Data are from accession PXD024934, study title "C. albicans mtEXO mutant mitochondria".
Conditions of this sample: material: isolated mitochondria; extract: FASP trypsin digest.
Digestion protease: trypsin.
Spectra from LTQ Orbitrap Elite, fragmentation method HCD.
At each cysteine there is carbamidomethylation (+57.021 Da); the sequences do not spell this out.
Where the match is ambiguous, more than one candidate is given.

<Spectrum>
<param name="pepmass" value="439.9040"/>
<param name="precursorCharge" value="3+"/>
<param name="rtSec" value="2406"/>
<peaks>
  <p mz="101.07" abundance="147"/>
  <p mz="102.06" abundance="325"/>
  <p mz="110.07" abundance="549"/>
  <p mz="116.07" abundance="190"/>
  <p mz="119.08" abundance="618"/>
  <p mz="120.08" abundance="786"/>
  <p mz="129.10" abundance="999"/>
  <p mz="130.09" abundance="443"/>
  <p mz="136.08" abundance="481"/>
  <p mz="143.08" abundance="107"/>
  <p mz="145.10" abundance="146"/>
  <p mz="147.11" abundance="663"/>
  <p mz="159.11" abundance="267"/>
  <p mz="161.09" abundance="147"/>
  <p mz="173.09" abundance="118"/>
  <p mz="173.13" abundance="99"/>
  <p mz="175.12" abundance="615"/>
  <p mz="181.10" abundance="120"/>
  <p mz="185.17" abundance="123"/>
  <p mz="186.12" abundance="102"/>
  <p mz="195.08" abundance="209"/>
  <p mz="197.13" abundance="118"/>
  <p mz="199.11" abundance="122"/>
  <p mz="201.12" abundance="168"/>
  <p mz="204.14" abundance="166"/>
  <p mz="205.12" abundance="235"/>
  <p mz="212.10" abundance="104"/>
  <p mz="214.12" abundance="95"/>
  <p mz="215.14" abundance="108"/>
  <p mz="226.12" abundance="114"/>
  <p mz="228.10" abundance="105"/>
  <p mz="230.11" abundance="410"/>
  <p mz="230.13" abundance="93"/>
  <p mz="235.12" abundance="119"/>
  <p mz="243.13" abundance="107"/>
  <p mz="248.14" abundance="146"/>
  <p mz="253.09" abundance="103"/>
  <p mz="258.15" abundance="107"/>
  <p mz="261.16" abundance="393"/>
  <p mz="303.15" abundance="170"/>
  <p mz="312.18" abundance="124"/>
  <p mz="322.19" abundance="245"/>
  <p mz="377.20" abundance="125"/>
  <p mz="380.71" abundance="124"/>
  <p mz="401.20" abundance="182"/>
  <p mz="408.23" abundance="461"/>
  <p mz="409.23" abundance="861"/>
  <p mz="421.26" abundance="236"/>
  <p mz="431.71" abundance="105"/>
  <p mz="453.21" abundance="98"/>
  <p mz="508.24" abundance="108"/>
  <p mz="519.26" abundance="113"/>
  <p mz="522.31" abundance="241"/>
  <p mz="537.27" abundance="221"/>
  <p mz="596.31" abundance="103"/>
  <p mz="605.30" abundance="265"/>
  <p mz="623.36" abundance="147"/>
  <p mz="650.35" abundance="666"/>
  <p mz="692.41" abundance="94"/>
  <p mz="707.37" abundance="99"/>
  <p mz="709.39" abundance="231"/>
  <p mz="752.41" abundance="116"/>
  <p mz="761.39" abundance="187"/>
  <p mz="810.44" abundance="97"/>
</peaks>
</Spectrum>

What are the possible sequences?
IDHSITELPHR - probable

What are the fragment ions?
* 102.06 = immonium E
* 110.07 = immonium H
* 175.12 = y1
* 201.12 = a2
* 205.12 = y3²⁺
* 312.18 = y2
* 409.23 = y3
* 453.21 = b4
* 752.41 = y6

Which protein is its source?
Mitochondrial 37S ribosomal protein RSM22 (RSM22, Q5A2C7), residues 105 to 115.